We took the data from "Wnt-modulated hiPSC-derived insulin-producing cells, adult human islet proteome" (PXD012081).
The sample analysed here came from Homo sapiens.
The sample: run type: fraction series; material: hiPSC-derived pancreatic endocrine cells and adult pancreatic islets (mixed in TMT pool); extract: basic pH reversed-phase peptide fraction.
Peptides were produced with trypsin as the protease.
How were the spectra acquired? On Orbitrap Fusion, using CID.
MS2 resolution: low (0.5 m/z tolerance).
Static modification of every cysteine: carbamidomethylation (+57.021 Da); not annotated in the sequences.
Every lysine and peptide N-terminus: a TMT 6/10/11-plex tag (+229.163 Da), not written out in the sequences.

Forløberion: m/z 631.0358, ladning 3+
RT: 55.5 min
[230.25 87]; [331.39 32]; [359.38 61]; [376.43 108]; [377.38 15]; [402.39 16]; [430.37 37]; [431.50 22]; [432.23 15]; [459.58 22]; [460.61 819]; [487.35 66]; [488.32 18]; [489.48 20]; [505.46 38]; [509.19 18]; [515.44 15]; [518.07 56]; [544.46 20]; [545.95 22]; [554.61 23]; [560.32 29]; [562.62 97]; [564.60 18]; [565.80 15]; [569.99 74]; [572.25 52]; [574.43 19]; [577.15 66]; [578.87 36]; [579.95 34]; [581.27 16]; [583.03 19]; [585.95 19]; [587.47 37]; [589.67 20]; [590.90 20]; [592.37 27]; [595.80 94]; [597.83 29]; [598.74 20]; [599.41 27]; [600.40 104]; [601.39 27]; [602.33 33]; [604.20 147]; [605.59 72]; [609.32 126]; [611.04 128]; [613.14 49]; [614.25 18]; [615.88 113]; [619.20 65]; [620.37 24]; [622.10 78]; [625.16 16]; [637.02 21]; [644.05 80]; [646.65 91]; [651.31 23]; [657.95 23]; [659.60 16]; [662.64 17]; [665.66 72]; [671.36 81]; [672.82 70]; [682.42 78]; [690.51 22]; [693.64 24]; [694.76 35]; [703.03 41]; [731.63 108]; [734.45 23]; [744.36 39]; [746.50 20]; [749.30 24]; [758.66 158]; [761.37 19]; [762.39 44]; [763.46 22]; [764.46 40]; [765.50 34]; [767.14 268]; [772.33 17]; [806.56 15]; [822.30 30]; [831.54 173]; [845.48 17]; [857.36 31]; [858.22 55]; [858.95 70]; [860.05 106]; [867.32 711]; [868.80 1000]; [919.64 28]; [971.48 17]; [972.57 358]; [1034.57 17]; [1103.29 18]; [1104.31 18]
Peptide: EAGIAWDKGEK
Chance of being right: 0.99
Monoisotopic mass: 1890.0819 Da
Precursor error: +1.9 ppm
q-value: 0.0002
From protein: Integrator complex subunit 1 (INTS1, Q8N201)
Taxon: Homo sapiens
Peak labels:
y1	376.43
y1 13C	377.38
b2	430.37
y4 2+	460.61
y2	505.46
y5 2+	518.07
y3	562.62
b4	600.40
b4 13C	601.39
y6 2+	611.04
y7 2+	646.65
b5	671.36
y8 2+	703.03
y9 2+	731.63
b10 2+	758.66
y10 2+	767.14
y4	919.64
b7	972.57